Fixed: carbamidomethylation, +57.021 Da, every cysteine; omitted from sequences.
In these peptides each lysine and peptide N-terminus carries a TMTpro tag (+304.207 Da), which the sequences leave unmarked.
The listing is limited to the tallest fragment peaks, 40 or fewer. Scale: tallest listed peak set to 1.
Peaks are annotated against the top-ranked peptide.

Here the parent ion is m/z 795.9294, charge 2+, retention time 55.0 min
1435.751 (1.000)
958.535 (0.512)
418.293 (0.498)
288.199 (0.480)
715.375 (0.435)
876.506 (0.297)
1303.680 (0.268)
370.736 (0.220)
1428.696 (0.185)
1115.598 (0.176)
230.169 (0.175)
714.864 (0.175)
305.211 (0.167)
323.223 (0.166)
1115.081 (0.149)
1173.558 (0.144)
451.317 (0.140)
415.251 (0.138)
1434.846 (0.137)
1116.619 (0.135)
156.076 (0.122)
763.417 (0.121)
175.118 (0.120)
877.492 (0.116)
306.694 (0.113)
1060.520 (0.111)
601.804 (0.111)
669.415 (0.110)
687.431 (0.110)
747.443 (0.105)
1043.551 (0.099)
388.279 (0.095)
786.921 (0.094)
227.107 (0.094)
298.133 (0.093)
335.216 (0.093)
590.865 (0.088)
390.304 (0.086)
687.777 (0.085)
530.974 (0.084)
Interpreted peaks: b1 418.29, y2 288.20, y7 715.38, b5 876.51, b10 1303.68, whole tag 305.21, y11 1173.56, y1 175.12, b4 747.44, p-H2O^2+ 786.92, a1 390.30
Proposed peptide: LSELEPGTGDLR - fairly high, 90%
Precursor mass error: -9.0 ppm
Source protein: Epiplakin (EPPK1, P58107)
Protein positions: 188-199
Measured neutral mass: 1589.844 Da
Order taken from the database: S2-L4, P6-D10

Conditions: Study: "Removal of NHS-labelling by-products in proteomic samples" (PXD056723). Species listed for the study: Homo sapiens and Bos taurus. The study develops a post-labelling treatment to reverse over-labelling of serine, threonine and tyrosine residues by NHS-ester isobaric (TMT) reagents, aiming to improve identification and quantitation. A BSA/casein digest was treated with methanol, ammonium hydroxide, hydroxylamine or methylamine, and TMTpro-labelled Expi293 human cell peptides were quenched with Tris, hydroxylamine or methylamine, then pooled and phospho-enriched to test compatibility with phosphopeptides. Experimental condition: strain: Expi293; material: cell line tryptic peptides; treatment: Tris quench. enzyme=trypsin. Mass spectrometer Orbitrap Ascend, fragmentation HCD.